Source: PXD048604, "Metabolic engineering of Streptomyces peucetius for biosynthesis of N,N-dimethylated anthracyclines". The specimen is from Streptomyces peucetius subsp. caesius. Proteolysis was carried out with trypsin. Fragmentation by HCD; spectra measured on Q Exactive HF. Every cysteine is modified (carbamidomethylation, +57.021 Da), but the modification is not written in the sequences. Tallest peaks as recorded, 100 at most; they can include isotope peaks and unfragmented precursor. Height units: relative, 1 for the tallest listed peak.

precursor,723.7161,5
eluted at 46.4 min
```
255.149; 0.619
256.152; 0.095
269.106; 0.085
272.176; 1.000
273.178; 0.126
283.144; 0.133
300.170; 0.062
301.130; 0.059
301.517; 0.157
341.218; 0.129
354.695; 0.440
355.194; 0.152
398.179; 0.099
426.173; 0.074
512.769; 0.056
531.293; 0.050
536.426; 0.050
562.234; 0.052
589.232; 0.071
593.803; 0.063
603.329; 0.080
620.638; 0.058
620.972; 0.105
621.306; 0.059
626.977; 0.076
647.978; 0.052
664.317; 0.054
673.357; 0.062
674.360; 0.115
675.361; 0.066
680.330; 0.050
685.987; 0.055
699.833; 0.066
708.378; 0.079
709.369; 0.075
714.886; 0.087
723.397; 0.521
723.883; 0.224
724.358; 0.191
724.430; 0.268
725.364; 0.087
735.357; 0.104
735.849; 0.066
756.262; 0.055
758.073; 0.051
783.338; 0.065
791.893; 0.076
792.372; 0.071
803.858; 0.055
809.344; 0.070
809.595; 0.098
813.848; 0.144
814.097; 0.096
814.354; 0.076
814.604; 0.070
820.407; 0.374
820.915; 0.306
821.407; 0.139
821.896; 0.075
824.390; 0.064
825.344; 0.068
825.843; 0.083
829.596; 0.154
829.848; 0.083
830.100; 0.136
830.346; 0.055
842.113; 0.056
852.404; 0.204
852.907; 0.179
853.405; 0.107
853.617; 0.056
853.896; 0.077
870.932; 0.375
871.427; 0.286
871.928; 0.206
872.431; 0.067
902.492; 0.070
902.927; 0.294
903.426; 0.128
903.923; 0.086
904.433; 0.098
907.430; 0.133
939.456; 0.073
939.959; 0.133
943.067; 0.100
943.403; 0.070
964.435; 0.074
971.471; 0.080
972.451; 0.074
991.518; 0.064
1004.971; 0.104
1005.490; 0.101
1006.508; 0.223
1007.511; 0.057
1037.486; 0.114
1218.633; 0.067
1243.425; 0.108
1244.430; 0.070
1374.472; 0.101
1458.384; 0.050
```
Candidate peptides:
1) WISSNHYDCSYEMHTGLAEM[Oxidation]YVTDERFTR (90%)
PTMs: oxidation on M20
Formula: C156H224N42O52S3
Monoisotopic mass: 3613.5337 Da
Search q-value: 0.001
Precursor neutral mass: 3613.544 Da
Interpreted peaks:
708.378 y5
354.695 y5^2
593.803 y9^2
852.404 y14^2
902.927 y15^2
971.471 y16^2
647.978 y16^3
300.170 b2
907.430 y7-NH3
1006.508 y8-NH3
820.407 y14-CH4SO^2
870.932 y15-CH4SO^2
939.456 y16-CH4SO^2
272.176 a2
426.173 internal-SSNH
273.178 a2+i
355.194 y5^2+i
820.915 y14-CH4SO^2+i
852.907 y14^2+i
853.405 y14^2+2i
871.427 y15-CH4SO^2+i
871.928 y15-CH4SO^2+2i
872.431 y15-CH4SO^2+3i
903.426 y15^2+i
903.923 y15^2+2i
939.959 y16-CH4SO^2+i
1007.511 y8-NH3+i